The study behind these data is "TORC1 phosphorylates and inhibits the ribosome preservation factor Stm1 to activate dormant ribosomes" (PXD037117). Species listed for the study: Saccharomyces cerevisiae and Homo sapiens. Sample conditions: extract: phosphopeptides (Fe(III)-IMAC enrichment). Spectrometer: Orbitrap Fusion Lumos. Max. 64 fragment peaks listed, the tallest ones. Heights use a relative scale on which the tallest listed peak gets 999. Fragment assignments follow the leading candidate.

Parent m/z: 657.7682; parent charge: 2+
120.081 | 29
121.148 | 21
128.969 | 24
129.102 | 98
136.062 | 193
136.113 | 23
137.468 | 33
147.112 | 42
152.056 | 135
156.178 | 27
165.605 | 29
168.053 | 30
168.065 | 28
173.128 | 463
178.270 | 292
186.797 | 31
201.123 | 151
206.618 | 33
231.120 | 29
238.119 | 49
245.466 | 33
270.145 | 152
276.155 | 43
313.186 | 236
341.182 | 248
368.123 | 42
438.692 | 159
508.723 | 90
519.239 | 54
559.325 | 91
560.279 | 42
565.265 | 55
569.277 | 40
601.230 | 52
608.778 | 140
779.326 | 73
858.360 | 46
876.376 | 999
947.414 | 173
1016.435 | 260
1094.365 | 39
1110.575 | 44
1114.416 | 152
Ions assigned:
| m/z | ion |
|---|---|
| 147.112 | y1 +K |
| 276.155 | y2 +E |
| 519.239 | y4 +NE |
| 779.326 | y6 +ME |
| 876.376 | y7 +P |
| 438.692 | y7++ |
| 947.414 | y8 +A |
| 1114.416 | y9 +S(ph) |
| 201.123 | b2 +SI |
| 368.123 | b3 +S(ph) |
| 129.102 | y1-H2O |
| 858.360 | y7-H2O |
| 1016.435 | y9-H3PO4 |
| 508.723 | y9-H3PO4++ |
| 565.265 | y10-H3PO4++ |
| 270.145 | b3-H3PO4 |
| 341.182 | b4-H3PO4 |
| 569.277 | b6-H3PO4 |
| 173.128 | a2 |
| 608.778 | precursor-H3PO4++ |
| 601.230 | PMENE internal |
Likeliest peptide: SIS(ph)APMENEEK (prob. 0.99)
Mods: phosphorylation on S3
Molecular formula: C50H84N13O24PS
Calculated monoisotopic mass: 1313.5210 Da
Matched intensity: 70%
Backbone bonds with an ion: 7 of 10
Order not shown by the fragments: S1-I2, M6-E7, N8-E9